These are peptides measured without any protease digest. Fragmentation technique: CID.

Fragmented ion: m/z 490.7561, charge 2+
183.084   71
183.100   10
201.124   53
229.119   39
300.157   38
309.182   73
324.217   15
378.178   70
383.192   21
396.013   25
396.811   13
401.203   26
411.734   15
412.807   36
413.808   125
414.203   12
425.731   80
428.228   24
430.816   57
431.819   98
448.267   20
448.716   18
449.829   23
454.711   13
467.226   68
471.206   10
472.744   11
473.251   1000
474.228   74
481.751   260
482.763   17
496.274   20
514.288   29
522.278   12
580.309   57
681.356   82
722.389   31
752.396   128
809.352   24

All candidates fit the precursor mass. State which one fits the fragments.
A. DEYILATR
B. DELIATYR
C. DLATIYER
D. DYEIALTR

C
b and y ions matched: 0 for A, 0 for B, 8 for C and 0 for D.

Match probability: 99%
Identified fragments:
a2 201.124
b2 229.119
b3 300.157
b4-H2O 383.192
b4 401.203
y3 467.226
precursor-H2O++ 481.751
b5-H2O 496.274
b5 514.288
y4 580.309
y5 681.356
y6 752.396